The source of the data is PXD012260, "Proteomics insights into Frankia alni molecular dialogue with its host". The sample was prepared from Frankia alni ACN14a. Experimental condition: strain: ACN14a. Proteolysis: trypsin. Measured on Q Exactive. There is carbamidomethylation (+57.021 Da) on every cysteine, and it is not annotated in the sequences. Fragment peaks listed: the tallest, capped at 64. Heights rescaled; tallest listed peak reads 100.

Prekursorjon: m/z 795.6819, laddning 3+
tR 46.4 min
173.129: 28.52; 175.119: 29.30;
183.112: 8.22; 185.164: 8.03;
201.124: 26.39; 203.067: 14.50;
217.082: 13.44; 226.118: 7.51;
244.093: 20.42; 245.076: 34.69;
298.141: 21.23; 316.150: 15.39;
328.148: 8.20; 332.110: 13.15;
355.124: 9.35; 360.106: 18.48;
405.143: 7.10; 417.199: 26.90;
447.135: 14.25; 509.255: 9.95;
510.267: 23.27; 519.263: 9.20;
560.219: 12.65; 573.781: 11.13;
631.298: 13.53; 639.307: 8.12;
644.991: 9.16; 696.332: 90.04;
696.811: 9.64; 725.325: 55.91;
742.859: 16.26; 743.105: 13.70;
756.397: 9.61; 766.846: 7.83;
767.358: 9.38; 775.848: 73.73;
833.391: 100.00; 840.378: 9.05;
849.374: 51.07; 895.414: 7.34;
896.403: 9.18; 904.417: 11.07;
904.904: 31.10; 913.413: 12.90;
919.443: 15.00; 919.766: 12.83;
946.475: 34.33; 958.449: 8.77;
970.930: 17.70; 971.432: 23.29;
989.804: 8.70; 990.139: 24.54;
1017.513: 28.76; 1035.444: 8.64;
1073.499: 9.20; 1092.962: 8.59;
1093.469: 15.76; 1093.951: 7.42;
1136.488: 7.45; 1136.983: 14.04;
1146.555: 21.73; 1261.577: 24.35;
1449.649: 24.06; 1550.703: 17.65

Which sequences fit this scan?
LSDEDQFTGMDEALHGETAYR (very high)

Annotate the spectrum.
173.13 a2 | 175.12 y1 | 183.11 b2-H2O | 201.12 b2 | 203.07 internal SD | 217.08 internal DE-CO | 244.09 internal DQ | 245.08 internal DE | 298.14 b3-H2O | 316.15 b3 | 332.11 internal SDE | 360.11 internal DED | 405.14 internal TGMD | 417.20 y7++ | 447.14 internal SDED | 509.26 y9++ | 510.27 y4 | 560.22 b5 | 573.78 y10++ | 631.30 y11++ | 639.31 y5 | 696.33 y6 | 696.81 y12++ | 725.33 y13++ | 766.85 y14-H2O++ | 775.85 y14++ | 833.39 y7 | 840.38 y15-H2O++ | 904.90 y16-NH3++ | 913.41 y16++ | 946.48 y8 | 970.93 y17++ | 971.43 y17++ isotope | 1017.51 y9 | 1035.44 y18++ | 1092.96 y19++ | 1093.47 y19++ isotope | 1146.56 y10 | 1261.58 y11 | 1449.65 y13 | 1550.70 y14

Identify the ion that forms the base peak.
The peak at m/z 833.391 is y7: the last 7 residues (HGETAYR), charge 1+.

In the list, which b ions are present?
b2, b3 and b5.